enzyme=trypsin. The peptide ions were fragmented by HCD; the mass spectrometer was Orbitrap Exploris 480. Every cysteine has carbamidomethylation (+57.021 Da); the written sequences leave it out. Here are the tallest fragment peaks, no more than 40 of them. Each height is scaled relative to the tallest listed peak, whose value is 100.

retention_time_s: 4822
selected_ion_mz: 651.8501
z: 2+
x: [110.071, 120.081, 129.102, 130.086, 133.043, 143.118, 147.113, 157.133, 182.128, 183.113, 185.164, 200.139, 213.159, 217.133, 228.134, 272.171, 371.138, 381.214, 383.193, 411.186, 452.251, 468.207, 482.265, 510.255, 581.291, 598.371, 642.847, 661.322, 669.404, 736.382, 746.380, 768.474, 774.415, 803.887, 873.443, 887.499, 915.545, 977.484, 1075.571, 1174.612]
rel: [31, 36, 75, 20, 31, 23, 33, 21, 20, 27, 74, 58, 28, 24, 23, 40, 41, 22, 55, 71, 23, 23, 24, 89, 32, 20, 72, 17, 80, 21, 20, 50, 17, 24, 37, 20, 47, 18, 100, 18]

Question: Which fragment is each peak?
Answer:
y2: 272.171
y5: 598.371
y6: 669.404
y7: 768.474
y8: 915.545
y9: 1075.571
b2: 228.134
b3-NH3: 371.138
a2: 200.139
p-H2O++: 642.847
F immonium: 120.081
C(cam) immonium: 133.043

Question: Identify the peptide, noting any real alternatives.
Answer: QVCFVANLVPR [confident]
Likely interfering peptide: VLNDKFGILDGLM[Oxidation]TTVHSTTATQK/4 at m/z 652.34, with y1 147.113, b2 213.159, y7 736.382, b7 774.415, y8 873.443, b8 887.499, y11 1174.612